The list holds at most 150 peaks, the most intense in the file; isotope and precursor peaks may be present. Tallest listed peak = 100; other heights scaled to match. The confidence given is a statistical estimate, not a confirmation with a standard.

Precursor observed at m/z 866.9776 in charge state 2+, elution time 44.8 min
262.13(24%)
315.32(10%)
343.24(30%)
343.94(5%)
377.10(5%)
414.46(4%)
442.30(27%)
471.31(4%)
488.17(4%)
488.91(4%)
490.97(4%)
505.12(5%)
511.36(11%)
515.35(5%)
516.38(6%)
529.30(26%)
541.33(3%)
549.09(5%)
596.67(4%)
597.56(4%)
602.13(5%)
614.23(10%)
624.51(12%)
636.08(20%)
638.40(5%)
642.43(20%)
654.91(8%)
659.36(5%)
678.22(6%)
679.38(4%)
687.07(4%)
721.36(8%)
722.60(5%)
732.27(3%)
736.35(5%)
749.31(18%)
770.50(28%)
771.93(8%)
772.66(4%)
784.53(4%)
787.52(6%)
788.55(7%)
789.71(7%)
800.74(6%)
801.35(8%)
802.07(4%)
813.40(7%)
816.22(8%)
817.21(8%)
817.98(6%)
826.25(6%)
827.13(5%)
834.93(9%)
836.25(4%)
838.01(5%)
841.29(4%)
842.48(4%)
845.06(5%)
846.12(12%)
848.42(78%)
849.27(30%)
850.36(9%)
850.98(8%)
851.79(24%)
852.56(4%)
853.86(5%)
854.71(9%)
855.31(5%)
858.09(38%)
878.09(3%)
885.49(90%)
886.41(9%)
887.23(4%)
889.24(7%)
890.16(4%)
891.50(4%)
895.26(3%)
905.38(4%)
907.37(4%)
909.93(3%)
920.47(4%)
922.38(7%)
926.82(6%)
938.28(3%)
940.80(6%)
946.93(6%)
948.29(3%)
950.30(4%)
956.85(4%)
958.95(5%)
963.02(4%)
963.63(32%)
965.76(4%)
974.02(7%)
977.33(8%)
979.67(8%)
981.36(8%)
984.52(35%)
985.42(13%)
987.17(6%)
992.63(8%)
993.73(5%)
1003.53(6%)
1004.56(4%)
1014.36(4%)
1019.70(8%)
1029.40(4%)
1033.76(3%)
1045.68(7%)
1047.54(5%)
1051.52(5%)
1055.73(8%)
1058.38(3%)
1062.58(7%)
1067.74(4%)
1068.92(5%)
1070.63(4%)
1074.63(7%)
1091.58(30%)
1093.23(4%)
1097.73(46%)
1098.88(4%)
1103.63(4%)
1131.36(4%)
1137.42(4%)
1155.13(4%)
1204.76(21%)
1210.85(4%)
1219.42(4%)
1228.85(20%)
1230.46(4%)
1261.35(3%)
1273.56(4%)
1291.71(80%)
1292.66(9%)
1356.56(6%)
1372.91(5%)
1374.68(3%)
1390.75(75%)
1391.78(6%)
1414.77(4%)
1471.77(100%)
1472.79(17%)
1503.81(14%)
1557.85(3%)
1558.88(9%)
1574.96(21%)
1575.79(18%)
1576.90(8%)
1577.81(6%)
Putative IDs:
1. [TMT6plex]-IVSLQDVLMQDSR (99%)
Mods: a TMT 6/10/11-plex tag on the N-terminus
Elemental formula: C71[13C]4H130N19[15N]O24S
Precursor mass error: +0.8 ppm
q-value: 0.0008
Protein: Cyclin-dependent kinase 1 (CDK1, P06493)
Taxon: Homo sapiens
Neutral mass: 1731.941 Da
Termini: one end was not made by the enzyme
Residues the ladder does not order: none
Fragment ions: y2 = 262.13, a1 = 315.32, b1 = 343.24, y3 = 377.10, b2 = 442.30, y4-NH3 = 488.17, b3-H2O = 511.36, b3 = 529.30, b4-H2O = 624.51, b4 = 642.43, y6 = 749.31, b5 = 770.50, y7 = 848.42, y7 M+1 = 849.27, precursor-H2O^2 = 858.09, b6 = 885.49, b6 M+1 = 886.41, y8 = 963.63, b7 = 984.52, b7 M+1 = 985.42, y9 = 1091.58, b8 = 1097.73, b8 M+1 = 1098.88, y10 = 1204.76, b9 = 1228.85, y11 = 1291.71, y11 M+1 = 1292.66, y12 = 1390.75, y12 M+1 = 1391.78, b11 = 1471.77, b11 M+1 = 1472.79, b12 = 1558.88

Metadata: The origin of the sample is Homo sapiens. The study evaluates how the choice of heating temperatures affects the sensitivity of the proteome integral solubility alteration (PISA) thermal shift assay. Human cell line lysate was treated with a ligand (here 10 mM NAD) or control, heated at selected temperatures (52 and 54 °C), and the soluble fractions were compared by TMT-based quantitative proteomics. Sample conditions: material: cell line lysate. The enzyme used for digestion was trypsin. MS/MS on Orbitrap Fusion, fragmentation by CID. Fragments were measured at unit resolution, so match them within 0.5 m/z.